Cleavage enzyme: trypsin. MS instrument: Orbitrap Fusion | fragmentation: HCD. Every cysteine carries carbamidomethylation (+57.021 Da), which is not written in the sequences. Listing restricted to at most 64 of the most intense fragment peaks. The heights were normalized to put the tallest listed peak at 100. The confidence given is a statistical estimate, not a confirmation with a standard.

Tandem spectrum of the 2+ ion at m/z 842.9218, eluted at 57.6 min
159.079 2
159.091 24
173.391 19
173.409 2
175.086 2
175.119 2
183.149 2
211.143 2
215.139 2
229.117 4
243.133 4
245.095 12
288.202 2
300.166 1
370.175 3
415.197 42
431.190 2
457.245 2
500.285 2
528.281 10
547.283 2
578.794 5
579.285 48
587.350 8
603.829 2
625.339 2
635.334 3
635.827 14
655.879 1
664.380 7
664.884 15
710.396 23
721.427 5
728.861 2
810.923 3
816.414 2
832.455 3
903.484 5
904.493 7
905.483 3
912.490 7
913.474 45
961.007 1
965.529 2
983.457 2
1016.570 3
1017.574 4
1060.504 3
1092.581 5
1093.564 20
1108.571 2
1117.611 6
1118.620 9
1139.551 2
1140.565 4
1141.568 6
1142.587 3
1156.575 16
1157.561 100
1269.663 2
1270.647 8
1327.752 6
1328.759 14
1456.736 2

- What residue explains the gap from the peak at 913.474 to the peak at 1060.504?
  Delta = 147.030; match: methionine (M) with oxidation (residue mass 147.035).

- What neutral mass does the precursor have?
  With 1.00728 as the proton mass, (m/z − 1.00728) × 2 = 1683.829 Da.

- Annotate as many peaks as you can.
  y1 (175.119) | y2 (288.202) | y5 (587.350) | y8 (816.414) | y9 (913.474) | y9²⁺ (457.245) | y10 (1060.504) | y11 (1157.561) | y11²⁺ (579.285) | y12 (1270.647) | y12²⁺ (635.827) | y13 (1456.736) | y13²⁺ (728.861) | b2 (229.117) | b3 (415.197) | b4 (528.281) | b5 (625.339) | b9 (983.457) | y11-CH4SO (1093.564) | y11-H2O (1139.551) | y11-CH4SO²⁺ (547.283) | y12-CH4SO²⁺ (603.829) | a4 (500.285) | precursor-CH4SO²⁺ (810.923) | int(LP-CO) (183.149) | int(LP) (211.143) | int(LE-CO) (215.139) | int(LE) (243.133) | int(PM(ox)) (245.095) | imm. W (159.091)

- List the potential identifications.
  DLWLPM(ox)PGGN(deam)GLELR 98%

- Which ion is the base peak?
  m/z 1157.561: y11, the last 11 residues (PMPGGNGLELR), charge 1+.